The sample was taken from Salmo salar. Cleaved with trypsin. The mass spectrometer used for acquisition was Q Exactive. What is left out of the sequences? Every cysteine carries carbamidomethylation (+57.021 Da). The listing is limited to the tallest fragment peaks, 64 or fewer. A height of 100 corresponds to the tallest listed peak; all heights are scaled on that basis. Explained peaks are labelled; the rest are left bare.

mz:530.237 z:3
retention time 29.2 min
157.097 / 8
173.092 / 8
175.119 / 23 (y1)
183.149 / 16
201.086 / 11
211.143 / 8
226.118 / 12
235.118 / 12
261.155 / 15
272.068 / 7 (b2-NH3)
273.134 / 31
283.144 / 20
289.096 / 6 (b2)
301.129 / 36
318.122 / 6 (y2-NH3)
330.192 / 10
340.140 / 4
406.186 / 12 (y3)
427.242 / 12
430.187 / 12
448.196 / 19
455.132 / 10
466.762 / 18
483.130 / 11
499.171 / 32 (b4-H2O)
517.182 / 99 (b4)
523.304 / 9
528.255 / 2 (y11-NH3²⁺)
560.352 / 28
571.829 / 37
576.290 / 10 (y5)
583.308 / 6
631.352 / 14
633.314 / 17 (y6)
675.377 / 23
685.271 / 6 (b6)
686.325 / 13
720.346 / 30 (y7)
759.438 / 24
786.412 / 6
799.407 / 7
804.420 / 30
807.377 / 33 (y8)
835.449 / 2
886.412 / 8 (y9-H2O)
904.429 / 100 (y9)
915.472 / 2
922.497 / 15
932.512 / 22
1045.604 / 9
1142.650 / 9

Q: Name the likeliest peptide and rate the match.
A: QCNNPAPSSGGIACR 0.99

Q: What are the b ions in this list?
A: b2, b4 and b6.